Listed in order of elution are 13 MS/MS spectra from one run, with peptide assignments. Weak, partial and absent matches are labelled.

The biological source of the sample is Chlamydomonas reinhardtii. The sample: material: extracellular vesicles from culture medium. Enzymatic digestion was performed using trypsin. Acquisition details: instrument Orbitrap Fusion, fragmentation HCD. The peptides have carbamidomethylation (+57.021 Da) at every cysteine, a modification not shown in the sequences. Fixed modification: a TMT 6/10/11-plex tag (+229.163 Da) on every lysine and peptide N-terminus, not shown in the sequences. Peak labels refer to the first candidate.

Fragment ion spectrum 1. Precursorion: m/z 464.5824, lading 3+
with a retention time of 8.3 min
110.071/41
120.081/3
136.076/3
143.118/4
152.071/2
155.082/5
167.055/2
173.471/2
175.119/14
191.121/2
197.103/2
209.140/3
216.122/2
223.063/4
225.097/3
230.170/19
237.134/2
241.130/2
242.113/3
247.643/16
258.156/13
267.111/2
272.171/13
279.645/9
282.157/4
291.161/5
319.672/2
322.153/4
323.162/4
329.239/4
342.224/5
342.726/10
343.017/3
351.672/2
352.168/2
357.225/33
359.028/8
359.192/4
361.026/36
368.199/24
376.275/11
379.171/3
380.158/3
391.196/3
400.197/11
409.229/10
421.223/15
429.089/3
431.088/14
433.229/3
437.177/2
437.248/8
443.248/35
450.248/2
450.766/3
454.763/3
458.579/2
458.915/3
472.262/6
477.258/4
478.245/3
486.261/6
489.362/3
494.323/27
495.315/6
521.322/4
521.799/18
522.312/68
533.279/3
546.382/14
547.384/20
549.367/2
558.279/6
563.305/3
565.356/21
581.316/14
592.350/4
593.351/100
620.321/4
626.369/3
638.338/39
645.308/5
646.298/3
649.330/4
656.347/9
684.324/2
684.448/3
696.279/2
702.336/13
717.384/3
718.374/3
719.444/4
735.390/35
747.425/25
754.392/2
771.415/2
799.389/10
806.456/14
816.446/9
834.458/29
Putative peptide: not identified

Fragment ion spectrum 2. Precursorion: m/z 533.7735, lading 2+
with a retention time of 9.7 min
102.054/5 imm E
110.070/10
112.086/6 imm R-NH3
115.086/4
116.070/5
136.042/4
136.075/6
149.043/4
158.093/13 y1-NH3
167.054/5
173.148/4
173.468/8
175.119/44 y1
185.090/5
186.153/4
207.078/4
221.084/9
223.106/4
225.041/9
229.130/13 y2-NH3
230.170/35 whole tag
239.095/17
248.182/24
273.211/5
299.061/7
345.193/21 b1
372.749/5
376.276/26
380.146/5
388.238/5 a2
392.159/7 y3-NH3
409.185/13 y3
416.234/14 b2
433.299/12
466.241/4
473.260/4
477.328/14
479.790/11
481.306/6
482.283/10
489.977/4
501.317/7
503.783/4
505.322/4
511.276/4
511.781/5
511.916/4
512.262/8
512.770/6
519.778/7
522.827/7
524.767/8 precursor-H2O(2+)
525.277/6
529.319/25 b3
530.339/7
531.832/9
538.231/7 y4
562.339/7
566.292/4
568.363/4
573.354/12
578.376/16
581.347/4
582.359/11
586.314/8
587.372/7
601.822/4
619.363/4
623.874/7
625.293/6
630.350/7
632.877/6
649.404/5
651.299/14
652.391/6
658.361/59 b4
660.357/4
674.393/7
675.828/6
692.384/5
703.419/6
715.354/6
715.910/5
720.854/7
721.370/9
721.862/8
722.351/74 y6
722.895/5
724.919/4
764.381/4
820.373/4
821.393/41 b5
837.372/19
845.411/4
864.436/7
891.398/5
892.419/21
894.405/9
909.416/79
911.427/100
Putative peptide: DALEM[Dioxidation]AR (probable, 90%)
Chemical formula: C40[13C]4H76N11[15N]O16S; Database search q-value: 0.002

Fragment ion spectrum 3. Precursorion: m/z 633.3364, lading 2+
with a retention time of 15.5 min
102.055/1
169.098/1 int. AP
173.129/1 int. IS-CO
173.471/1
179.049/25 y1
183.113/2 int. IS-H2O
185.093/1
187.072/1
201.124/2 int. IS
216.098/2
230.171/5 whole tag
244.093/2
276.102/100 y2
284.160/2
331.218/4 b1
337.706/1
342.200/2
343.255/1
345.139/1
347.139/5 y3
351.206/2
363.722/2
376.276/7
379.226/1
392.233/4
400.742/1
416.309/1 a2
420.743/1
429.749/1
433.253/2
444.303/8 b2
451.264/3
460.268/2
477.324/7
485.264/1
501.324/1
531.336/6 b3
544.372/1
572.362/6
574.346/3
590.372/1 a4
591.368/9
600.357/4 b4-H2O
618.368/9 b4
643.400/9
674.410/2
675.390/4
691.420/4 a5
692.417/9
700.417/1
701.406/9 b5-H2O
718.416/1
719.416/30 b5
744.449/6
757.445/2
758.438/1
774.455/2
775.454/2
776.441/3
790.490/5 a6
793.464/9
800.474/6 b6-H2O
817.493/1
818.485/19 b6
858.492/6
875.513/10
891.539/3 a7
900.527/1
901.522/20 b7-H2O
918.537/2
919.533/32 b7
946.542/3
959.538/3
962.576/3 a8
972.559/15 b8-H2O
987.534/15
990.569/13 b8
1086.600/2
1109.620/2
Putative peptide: TISSTVTAPC (confident, 99%)
Chemical formula: C50[13C]4H93N12[15N]O19S; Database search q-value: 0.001

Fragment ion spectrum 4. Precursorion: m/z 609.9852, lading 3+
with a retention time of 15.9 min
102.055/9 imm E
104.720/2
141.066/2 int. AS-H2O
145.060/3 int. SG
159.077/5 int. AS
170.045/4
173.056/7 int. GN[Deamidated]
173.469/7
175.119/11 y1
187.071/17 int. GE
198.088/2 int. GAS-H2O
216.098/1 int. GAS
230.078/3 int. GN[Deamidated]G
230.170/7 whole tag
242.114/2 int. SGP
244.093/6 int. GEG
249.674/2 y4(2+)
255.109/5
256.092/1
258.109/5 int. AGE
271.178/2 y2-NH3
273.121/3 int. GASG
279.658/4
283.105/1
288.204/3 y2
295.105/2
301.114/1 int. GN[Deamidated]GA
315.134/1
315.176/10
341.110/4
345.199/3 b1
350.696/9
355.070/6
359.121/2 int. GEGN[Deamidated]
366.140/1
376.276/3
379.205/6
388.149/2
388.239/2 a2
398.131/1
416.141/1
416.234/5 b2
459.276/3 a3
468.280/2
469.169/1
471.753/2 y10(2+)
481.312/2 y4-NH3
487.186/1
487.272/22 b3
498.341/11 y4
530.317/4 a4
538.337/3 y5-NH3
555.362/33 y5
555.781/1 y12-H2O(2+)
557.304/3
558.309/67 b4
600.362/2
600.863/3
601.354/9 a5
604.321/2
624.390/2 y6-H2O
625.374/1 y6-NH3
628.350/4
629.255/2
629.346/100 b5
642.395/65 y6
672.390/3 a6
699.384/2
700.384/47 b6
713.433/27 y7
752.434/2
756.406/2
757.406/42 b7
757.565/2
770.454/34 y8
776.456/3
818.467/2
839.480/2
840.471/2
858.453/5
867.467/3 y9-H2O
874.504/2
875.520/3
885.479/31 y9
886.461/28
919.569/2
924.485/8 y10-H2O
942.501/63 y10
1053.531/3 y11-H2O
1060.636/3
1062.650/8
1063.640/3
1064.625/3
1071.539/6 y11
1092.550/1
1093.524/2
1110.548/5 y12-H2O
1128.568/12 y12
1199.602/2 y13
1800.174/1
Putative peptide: DAAAAAGEGN[Deamidated]GASGPLLR (confident, 99%)
Chemical formula: C73[13C]4H127N22[15N]O28; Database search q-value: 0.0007

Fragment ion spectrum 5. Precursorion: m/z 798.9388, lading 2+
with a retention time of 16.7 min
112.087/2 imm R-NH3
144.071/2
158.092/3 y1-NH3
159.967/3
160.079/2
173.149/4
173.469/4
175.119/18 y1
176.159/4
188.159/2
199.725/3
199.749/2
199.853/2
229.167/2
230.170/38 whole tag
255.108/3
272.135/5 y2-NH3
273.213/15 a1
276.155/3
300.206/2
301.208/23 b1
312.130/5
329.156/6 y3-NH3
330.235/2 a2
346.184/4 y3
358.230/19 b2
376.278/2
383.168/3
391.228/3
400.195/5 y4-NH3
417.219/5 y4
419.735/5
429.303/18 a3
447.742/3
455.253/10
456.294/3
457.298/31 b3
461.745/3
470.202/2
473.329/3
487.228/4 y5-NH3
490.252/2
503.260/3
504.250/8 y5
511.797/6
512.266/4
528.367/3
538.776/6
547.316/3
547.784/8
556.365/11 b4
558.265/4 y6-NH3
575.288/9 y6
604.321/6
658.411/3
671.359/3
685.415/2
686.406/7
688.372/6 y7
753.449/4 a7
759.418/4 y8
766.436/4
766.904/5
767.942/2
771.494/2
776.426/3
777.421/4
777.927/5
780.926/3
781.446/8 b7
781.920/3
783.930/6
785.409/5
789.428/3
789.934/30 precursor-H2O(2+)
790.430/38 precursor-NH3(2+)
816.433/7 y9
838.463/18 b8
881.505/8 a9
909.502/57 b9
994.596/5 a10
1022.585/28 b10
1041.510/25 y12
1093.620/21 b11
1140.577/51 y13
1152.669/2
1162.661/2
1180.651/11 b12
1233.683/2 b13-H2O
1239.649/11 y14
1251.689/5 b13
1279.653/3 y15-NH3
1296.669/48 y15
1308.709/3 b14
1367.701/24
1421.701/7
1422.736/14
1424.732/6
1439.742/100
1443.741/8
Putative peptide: AGVVN[Ammonia-loss]GAGAIASAGNR (likely, 70%) or something unlisted (unlikely, 30%)

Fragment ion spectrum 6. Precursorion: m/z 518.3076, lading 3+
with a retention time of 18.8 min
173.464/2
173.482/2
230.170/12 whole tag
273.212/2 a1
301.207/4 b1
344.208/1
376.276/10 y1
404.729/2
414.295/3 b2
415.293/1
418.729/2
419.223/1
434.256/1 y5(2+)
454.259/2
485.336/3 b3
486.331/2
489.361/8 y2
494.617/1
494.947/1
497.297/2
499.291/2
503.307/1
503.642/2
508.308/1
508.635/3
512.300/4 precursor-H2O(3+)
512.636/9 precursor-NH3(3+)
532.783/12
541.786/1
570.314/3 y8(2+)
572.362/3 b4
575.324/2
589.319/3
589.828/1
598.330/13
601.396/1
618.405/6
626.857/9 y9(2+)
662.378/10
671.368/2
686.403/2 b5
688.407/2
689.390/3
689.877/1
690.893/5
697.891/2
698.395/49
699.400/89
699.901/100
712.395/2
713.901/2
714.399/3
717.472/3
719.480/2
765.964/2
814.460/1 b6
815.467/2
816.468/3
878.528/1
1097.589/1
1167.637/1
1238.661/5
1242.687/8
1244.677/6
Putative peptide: AIASNQVEIK plus a sodium ion in place of a proton (+21.982 Da), site not determined (possible, 40%) or something unlisted (possible, 60%)

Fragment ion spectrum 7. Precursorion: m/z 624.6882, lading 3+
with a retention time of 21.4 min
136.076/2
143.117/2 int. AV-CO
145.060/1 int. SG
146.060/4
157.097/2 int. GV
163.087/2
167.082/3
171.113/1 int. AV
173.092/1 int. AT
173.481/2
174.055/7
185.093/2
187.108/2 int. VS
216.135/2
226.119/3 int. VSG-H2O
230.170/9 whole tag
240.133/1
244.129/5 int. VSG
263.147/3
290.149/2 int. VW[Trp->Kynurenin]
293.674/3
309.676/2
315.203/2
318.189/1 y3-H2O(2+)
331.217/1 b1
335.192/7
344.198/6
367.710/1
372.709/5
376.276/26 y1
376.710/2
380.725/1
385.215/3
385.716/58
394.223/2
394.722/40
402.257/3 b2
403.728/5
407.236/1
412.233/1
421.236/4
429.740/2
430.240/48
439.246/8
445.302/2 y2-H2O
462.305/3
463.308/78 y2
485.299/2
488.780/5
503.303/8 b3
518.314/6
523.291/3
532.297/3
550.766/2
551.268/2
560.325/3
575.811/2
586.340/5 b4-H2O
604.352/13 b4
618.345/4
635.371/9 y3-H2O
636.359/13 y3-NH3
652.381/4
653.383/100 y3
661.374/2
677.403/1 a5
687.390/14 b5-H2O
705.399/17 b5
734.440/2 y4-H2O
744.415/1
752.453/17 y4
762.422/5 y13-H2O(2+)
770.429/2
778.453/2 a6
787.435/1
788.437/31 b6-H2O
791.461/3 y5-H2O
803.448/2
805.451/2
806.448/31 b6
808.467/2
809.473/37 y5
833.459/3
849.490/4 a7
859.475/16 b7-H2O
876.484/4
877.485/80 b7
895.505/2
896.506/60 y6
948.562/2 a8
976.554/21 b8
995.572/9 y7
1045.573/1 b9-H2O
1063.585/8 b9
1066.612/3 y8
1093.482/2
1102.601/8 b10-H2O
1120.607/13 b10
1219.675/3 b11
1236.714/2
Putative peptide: TATTTTAVSGVW[Trp->Kynurenin]SK (probable, 90%)
Chemical formula: C76[13C]8H140N18[15N]2O27; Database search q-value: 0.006

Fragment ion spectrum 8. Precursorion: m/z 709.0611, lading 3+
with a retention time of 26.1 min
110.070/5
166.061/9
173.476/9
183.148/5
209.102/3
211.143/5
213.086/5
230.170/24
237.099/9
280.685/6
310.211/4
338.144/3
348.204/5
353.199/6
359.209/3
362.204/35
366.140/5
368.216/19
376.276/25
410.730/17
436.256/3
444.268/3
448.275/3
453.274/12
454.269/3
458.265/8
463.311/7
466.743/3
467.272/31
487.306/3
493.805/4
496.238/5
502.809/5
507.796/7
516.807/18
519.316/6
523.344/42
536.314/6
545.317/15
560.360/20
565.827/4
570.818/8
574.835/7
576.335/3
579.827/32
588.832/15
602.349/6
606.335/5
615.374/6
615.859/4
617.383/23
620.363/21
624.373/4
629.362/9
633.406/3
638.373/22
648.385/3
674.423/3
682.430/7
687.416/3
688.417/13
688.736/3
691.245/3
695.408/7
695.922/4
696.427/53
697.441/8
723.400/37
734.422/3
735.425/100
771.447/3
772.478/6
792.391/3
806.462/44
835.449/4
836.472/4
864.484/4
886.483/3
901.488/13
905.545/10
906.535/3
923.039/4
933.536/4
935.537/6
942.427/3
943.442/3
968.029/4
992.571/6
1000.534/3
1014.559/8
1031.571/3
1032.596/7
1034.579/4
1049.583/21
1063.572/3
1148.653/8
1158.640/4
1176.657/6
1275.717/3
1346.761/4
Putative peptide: unidentified

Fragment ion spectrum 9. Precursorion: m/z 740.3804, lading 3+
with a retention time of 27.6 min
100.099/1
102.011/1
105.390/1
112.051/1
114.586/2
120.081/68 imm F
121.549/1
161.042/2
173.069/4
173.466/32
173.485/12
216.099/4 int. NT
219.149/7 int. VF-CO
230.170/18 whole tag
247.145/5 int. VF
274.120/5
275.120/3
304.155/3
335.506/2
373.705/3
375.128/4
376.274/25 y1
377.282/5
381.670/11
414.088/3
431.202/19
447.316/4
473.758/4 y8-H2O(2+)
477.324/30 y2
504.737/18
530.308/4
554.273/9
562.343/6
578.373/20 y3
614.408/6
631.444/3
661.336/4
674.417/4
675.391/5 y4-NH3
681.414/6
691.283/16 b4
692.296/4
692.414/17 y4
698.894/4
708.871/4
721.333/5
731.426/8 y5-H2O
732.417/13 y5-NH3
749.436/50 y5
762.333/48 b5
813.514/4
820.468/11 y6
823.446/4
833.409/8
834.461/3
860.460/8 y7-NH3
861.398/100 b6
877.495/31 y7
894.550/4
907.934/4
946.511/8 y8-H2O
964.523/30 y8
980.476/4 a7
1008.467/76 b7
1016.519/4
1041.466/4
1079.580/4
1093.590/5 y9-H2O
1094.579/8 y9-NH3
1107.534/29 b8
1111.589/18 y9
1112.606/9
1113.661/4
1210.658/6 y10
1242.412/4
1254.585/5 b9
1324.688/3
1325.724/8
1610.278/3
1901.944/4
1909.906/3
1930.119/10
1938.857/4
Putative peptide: ADCDAVFVFSGAGNTTK at M+1 (confident, 99%)
Chemical formula: C91[13C]8H154N22[15N]2O31S; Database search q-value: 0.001

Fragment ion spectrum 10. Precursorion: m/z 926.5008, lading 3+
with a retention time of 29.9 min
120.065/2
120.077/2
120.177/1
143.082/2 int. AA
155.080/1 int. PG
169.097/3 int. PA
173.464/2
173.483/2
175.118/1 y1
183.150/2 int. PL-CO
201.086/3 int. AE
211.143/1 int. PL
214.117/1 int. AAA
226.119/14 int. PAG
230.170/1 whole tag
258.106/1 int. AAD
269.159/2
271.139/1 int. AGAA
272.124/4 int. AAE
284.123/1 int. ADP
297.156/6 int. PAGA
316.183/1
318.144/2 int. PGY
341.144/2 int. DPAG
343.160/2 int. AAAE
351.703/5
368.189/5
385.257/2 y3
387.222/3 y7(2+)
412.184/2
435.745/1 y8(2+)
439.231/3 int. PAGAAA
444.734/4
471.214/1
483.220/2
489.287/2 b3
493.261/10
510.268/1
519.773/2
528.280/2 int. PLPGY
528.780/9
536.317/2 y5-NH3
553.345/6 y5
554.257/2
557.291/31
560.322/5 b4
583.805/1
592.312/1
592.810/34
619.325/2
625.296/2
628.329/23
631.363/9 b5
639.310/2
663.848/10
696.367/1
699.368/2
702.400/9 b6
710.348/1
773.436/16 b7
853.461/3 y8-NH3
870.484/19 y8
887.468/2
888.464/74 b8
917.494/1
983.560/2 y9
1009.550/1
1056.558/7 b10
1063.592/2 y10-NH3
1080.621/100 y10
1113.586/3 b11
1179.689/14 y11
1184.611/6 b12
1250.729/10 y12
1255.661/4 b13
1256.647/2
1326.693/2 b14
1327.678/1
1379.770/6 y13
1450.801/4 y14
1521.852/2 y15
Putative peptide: STAAAAADPAGAAAAEAVPLPGYPAPLR at M+1 (confident, 99%)
Chemical formula: C121[13C]4H199N32[15N]O38; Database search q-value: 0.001

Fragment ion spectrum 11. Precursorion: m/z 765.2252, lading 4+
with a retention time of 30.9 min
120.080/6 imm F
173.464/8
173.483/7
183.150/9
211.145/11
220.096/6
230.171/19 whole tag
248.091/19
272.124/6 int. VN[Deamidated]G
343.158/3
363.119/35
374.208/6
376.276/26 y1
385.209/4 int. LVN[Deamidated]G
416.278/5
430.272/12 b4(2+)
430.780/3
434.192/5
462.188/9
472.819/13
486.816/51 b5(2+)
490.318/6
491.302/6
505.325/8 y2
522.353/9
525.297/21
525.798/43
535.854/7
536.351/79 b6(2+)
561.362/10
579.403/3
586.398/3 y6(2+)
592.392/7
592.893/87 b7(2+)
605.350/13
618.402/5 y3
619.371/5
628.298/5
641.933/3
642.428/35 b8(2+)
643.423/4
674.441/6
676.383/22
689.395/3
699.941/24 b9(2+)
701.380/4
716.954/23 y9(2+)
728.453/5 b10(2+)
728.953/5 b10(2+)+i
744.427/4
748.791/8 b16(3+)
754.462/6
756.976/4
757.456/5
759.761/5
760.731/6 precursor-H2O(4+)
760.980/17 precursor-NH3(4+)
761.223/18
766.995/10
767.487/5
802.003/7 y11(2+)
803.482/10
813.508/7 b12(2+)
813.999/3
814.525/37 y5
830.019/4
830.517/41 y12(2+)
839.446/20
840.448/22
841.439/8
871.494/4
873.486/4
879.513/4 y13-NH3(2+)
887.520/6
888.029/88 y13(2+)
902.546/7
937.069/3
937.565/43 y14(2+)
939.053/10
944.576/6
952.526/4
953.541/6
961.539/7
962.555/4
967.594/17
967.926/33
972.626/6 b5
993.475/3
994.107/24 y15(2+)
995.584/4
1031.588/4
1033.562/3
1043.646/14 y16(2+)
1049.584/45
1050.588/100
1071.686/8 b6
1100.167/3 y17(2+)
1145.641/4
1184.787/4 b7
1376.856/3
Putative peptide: KGNTLVLVN[Deamidated]GAVGGFKPVIEK (confident, 99%)
Chemical formula: C130[13C]16H245N29[15N]4O36; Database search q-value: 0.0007

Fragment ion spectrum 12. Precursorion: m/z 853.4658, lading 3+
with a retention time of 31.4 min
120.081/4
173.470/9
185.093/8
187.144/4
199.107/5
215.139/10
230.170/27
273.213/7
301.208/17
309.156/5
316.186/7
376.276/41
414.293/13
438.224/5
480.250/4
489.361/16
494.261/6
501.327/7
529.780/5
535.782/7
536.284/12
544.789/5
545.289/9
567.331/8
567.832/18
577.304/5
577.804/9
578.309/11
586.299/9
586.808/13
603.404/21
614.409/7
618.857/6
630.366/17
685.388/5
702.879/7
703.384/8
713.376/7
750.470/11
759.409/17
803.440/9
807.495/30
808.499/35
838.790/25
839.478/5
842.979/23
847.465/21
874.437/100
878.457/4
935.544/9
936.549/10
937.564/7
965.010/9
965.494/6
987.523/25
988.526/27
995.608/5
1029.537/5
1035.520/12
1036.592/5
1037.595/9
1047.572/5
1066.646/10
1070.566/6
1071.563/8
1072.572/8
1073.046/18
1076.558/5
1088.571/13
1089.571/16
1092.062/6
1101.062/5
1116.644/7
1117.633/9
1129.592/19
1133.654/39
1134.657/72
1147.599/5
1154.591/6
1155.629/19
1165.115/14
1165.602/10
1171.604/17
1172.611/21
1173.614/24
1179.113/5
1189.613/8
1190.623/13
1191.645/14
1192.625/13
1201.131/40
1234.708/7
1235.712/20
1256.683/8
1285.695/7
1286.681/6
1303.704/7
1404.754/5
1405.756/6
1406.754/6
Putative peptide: not identified

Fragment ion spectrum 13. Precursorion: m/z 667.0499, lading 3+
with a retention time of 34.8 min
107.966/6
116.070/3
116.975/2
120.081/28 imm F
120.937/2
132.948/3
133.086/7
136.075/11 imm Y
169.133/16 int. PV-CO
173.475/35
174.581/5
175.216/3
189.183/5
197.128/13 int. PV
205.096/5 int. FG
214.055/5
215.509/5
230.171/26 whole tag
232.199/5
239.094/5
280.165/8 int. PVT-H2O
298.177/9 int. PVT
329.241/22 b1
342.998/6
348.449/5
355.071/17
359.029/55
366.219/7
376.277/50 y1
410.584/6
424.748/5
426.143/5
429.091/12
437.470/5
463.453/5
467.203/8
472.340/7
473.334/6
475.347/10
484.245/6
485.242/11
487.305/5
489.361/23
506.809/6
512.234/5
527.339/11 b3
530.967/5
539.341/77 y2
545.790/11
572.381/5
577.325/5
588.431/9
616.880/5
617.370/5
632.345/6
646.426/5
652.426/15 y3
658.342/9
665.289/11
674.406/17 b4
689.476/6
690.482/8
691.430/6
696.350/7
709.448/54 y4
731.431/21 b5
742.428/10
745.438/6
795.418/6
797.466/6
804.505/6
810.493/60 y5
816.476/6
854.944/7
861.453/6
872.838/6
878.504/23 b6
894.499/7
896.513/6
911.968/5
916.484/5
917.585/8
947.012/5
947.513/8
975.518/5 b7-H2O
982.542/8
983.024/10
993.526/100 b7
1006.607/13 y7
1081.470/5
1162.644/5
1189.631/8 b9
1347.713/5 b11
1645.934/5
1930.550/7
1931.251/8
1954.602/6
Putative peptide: VPTFGFDPVTGIYK (confident, 99%)
Chemical formula: C91[13C]8H149N17[15N]2O24; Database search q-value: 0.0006